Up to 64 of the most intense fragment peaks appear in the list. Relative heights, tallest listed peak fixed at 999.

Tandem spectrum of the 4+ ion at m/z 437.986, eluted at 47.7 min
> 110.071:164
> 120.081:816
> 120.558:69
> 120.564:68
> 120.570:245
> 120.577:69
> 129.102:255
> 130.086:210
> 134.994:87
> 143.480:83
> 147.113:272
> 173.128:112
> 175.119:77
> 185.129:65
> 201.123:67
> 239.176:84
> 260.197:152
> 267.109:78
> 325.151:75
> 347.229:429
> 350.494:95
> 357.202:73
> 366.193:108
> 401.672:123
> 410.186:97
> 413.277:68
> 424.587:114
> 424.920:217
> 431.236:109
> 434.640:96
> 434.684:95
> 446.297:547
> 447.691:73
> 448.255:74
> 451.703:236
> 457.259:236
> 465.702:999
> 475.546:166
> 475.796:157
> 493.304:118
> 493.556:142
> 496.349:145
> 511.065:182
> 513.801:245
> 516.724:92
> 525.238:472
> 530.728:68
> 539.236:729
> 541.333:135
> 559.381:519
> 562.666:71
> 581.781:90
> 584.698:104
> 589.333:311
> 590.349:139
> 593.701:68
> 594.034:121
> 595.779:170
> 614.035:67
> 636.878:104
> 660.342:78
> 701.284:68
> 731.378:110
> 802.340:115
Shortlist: {"(+27.99)-THFHHNQFIIVSLK": "tentative, 50%", "T(+27.99)HFHHNQFIIVSLK": "doubtful, 35%", "something unlisted": "doubtful, 15%"}
From protein: Mitotic chromosome and X-chromosome-associated protein mix-1 (mix-1, Q09591)
Taxon: Caenorhabditis elegans
Ion assignments (best match): 110.07 [H immonium], 120.08 [F immonium], 129.10 [y1-H2O], 130.09 [y1-NH3], 147.11 [y1], 173.13 [SL-CO internal], 201.12 [SL internal], 260.20 [y2], 267.11 [b2], 347.23 [y3], 401.67 [b6²⁺], 413.28 [IIVS internal], 446.30 [y4], 465.70 [b7²⁺], 530.73 [b8-NH3²⁺], 539.24 [b8²⁺], 559.38 [y5], 595.78 [b9²⁺], 802.34 [b6]

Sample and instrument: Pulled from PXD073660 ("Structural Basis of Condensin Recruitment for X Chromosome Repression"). Taxonomy: Caenorhabditis elegans. Experimental condition: treatment: BS3 cross-linking; dose: 0.5 mM BS3; extract: in-gel trypsin digest of cross-linked bands. Cleavage enzyme: trypsin. The measurements were made on Orbitrap Ascend.